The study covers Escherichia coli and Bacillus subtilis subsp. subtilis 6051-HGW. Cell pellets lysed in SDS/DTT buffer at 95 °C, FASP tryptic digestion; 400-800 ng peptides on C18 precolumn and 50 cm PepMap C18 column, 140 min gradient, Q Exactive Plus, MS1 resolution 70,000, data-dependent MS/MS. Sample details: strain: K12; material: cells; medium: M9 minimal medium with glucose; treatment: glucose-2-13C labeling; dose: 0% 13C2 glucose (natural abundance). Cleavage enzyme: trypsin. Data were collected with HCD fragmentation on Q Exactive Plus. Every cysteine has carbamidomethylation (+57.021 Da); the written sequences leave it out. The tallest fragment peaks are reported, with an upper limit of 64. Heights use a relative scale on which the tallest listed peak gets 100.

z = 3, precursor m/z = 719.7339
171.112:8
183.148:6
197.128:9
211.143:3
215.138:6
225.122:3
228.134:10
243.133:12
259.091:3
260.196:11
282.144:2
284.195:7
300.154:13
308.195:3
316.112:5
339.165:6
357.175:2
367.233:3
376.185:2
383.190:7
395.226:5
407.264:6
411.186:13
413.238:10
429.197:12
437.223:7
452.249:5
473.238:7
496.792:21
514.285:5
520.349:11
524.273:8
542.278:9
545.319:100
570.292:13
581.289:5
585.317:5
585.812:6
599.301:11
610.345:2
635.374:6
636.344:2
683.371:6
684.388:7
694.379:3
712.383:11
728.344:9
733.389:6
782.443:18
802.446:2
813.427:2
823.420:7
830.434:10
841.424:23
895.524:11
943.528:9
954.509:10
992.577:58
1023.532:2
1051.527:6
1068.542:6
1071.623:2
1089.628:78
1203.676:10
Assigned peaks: 260.196 y2 +LK, 407.264 y3 +F, 520.349 y4 +L, 635.374 y5 +D, 782.443 y6 +F, 895.524 y7 +L, 992.577 y8 +P, 496.792 y8 2+, 1089.628 y9 +P, 545.319 y9 2+, 1203.676 y10 +N, 171.112 b2 +LG, 284.195 b3 +I, 413.238 b4 +E, 542.278 b5 +E, 599.301 b6 +G, 712.383 b7 +I, 841.424 b8 +E, 954.509 b9 +L, 1068.542 b10 +N, 1071.623 y9-H2O, 395.226 b4-H2O, 524.273 b5-H2O, 581.289 b6-H2O, 694.379 b7-H2O, 823.420 b8-H2O, 1051.527 b10-NH3, 514.285 a5, 684.388 a7, 813.427 a8, 183.148 internal-PL-CO, 211.143 internal-PL, 215.138 internal-IE-CO, 225.122 internal-IE-H2O, 228.134 internal-LN, 243.133 internal-IE, 259.091 internal-EE, 282.144 internal-GIE-H2O, 300.154 internal-GIE, 308.195 internal-PPL, 316.112 internal-EEG, 339.165 internal-ELN-H2O, 357.175 internal-ELN, 376.185 internal-LFD, 429.197 internal-GIEE, 473.238 internal-PLFD, 570.292 internal-PPLFD, 683.371 internal-PPLFDL, 733.389 internal-PLFDLF
Candidates, best first:
#1 LGIEEGIELNPPLFDLFLK (confident)
Monoisotopic mass: 2156.1769 Da | Share of listed intensity explained: 87% | Backbone bonds with an ion: 16 of 18 | Precursor neutral mass: 2156.180 Da